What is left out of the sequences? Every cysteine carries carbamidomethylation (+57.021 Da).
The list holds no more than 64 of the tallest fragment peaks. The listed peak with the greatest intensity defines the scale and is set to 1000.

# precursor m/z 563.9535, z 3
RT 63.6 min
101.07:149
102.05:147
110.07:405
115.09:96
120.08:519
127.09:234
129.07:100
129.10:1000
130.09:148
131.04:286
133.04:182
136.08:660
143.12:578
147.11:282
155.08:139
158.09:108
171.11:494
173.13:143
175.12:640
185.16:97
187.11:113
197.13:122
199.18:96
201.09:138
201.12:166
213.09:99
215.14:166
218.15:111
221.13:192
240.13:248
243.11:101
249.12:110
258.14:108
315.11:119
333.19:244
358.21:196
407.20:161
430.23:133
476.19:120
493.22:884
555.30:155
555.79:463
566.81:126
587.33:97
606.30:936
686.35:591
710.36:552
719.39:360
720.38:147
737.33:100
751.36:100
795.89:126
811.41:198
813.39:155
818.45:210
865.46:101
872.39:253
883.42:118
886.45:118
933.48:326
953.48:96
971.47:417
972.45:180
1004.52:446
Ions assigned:
* 102.05 = E immonium
* 133.04 = C(cam) immonium
* 143.12 = a_2
* 158.09 = y_1-NH3
* 171.11 = b_2
* 175.12 = y_1
* 201.09 = internal AE
* 240.13 = internal EK-H2O
* 258.14 = internal EK
* 333.19 = y_3
* 476.19 = y_4-NH3
* 493.22 = y_4
* 566.81 = y_10++
* 606.30 = y_5
* 686.35 = b_6
* 719.39 = y_6
* 751.36 = y_13-H2O++
* 795.89 = y_14++
* 818.45 = y_7
* 872.39 = b_8
* 933.48 = y_8
* 953.48 = b_9-H2O
* 971.47 = b_9
* 1004.52 = y_9
Candidates, best first:
1. VAEEEKADVIICGTR	almost certain
Mods: only the fixed ones | Chemical formula: C70H120N20O26S | Theoretical neutral mass: 1688.8403 Da | Precursor mass error: -1.0 ppm | Bonds covered: 11 of 14 | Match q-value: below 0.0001 | Measured neutral mass: 1688.839 Da | Order taken from the database: G13-T14

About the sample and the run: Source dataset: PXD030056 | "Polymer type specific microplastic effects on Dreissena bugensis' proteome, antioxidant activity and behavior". Species of origin: Dreissena rostriformis bugensis. The sample: material: digestive gland. Peptides were generated by digestion with trypsin. The mass spectrometer used for acquisition was Q Exactive HF-X.